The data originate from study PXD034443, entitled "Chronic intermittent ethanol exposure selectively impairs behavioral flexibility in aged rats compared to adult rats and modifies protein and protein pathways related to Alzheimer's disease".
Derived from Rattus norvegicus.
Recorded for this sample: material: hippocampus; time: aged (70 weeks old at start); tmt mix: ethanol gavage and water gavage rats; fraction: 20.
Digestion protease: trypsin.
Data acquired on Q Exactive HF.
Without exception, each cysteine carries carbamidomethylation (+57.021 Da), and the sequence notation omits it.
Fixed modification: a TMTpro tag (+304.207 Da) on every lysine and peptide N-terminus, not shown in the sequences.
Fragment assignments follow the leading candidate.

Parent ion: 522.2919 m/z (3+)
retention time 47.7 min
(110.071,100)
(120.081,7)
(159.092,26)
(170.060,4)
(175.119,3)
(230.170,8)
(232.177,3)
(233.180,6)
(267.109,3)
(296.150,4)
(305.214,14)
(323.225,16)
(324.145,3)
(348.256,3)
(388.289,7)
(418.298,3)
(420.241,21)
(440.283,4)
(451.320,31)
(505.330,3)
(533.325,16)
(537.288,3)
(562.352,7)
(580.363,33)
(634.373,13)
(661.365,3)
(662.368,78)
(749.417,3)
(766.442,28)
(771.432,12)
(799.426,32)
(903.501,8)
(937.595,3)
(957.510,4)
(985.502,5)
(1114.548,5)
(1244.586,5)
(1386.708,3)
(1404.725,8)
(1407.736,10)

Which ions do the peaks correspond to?
451.320 y1 +K; 580.363 y2 +E; 766.442 y3 +W; 903.501 y4 +H; 420.241 b1 +D; 533.325 b2 +L; 662.368 b3 +E; 799.426 b4 +H; 985.502 b5 +W; 1114.548 b6 +E; 562.352 y2-H2O; 749.417 y3-NH3; 505.330 a2; 634.373 a3; 771.432 a4; 957.510 a5; 267.109 int. EH; 296.150 int. HW-CO; 324.145 int. HW; 110.071 H immonium; 159.092 W immonium; 305.214 intact tag

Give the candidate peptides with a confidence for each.
DLEHWEK
Probability correct: 0.99

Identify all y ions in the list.
y1, y2, y3 and y4.

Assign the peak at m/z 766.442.
You are looking at y3 at m/z 766.442, which corresponds to the last 3 residues (WEK), charge 1+.